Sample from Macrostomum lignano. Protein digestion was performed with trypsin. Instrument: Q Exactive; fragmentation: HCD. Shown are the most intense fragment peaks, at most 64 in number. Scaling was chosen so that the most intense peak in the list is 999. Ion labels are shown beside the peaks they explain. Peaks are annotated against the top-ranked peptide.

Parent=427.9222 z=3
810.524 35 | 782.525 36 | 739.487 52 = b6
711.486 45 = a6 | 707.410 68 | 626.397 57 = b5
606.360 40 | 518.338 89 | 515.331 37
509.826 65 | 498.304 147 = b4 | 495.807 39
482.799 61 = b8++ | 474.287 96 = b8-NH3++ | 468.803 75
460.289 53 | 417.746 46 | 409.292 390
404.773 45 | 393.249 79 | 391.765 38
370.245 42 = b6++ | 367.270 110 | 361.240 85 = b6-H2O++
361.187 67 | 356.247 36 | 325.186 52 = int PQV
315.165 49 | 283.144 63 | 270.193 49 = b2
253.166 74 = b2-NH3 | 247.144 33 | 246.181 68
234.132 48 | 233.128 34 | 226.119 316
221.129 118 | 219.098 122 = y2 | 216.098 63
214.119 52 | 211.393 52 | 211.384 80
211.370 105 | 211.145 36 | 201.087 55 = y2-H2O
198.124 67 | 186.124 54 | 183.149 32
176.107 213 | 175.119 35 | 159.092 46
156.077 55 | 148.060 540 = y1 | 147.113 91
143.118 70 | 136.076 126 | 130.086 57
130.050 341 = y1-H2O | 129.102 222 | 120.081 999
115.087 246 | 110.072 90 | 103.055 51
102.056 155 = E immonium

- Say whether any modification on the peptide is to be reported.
  The answer is no.

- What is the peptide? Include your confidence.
  IRIDKLPQVAE
Certainty: firm

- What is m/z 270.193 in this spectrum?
  The annotation at m/z 270.193 is b2, which stands for the first 2 residues (IR), charge 1+.

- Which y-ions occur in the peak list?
  y1 and y2.